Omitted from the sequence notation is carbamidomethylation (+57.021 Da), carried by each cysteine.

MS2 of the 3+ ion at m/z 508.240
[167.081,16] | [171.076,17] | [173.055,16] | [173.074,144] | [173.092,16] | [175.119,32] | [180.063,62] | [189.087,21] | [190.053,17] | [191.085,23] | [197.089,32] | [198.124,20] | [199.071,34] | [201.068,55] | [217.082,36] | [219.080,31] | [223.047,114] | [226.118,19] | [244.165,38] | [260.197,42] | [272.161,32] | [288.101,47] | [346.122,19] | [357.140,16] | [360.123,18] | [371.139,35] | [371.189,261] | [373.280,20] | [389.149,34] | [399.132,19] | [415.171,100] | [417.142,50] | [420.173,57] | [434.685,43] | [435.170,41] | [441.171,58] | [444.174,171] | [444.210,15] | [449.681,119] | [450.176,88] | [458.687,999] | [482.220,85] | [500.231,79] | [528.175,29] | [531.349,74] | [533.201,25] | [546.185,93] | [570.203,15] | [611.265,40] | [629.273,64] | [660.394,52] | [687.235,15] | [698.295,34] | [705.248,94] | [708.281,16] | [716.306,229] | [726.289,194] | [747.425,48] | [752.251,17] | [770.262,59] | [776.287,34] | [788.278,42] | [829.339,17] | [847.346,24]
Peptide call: KECN[Deamidated]GDASESALLK - 85%; another sequence or form - 15%
Protein match: Sodium/potassium-transporting ATPase subunit alpha (A4LAB2)
Residues: 450-463
What each peak is:
260.197,y(2)
373.280,y(3)
531.349,y(5)
533.201,b(4)
660.394,y(6)
687.235,b(6)-H2O
705.248,b(6)
747.425,y(7)
776.287,b(7)

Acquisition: Species listed for the study: Homo sapiens and Doryteuthis pealeii. The digest was prepared with trypsin. Peptides were fragmented with HCD and the spectra were recorded on Orbitrap Exploris 480.